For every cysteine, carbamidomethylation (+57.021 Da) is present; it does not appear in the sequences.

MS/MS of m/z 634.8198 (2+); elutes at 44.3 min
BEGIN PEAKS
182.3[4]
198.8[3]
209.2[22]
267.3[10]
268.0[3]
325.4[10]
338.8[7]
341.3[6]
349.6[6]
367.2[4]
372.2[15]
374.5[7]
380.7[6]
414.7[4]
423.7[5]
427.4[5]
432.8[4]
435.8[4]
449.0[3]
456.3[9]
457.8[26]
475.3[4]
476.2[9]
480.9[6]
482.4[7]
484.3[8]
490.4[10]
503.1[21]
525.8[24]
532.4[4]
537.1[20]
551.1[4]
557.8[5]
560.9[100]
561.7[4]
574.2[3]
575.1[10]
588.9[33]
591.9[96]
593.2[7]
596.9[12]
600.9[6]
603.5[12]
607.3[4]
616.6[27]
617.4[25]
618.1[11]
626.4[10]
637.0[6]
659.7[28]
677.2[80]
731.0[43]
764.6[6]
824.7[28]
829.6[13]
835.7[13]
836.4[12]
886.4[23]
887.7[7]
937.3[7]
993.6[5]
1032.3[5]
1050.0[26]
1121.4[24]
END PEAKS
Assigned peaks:
- 574.2: b5-H2O
- 591.9: b5
- 677.2: y6
- 836.4: b7
- 1032.3: b9-H2O
- 1121.4: b10
Peptide: IM(+15.99)ALM(+15.99)PFTLAE
Posterior probability: 99%
Modified residues: oxidation on M2 and oxidation on M5
Chemical formula: C57H93N11O17S2
Share of listed intensity explained: 23%
Protein: Small ribosomal subunit protein bS18 (rpsR, A0A2T5III7)
Organism: Trichococcus patagoniensis

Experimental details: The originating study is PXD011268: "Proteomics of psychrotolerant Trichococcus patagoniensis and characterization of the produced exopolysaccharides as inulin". Sample species: Trichococcus patagoniensis. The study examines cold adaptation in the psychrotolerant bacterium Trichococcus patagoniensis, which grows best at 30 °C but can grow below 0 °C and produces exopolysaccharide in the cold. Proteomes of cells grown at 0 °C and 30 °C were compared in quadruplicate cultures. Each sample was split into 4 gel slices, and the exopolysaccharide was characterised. The sample: strain: DSM 18806T; material: cells; treatment: growth at 30 °C; extract: French press lysate, in-gel tryptic digest; fraction: gel slice d. Digested with trypsin. Note that the data were acquired on LTQ Orbitrap with CID fragmentation. Fragment m/z values are accurate only to about 0.5.